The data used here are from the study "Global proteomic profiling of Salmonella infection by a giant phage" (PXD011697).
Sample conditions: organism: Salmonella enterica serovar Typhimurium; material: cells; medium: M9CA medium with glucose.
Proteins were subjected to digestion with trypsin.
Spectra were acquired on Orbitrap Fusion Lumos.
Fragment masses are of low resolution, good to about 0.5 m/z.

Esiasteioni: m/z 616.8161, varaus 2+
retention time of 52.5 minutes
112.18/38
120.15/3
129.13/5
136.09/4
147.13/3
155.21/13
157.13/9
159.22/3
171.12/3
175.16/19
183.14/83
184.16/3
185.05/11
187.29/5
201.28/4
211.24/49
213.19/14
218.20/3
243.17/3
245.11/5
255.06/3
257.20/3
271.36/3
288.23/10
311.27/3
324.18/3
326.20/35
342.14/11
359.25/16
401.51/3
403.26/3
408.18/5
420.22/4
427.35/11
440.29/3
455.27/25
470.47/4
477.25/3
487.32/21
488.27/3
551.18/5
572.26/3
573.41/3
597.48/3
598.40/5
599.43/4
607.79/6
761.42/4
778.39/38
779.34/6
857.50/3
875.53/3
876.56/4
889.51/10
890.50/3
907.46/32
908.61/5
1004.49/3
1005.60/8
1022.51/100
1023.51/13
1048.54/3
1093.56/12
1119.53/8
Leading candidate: [Delta:H(2)C(2)]-IADEYQQALR 85%
PTMs: an acetaldehyde adduct on the N-terminus | Calculated monoisotopic mass: 1231.6197 Da | Error: -1.7 ppm | Bonds covered: 8 of 9 | Measured neutral mass: 1231.618 Da
Fragment ions: y8 at 1022.51, a2 at 183.14, b2 at 211.24, y6 at 778.39, a1 at 112.18, b3 at 326.20, y7 at 907.46, b4 at 455.27, y4 at 487.32, y1 at 175.16, y3 at 359.25, y8 13C at 1023.51, y9 at 1093.56, y3-NH3 at 342.14, a4 at 427.35, y7-H2O at 889.51, y2 at 288.23, y1-H2O at 157.13, y6 13C at 779.34, y5-NH3 at 598.40, y7 13C at 908.61, Imm-Y at 136.09, y6-NH3 at 761.42, y4 13C at 488.27, y8-H2O at 1004.49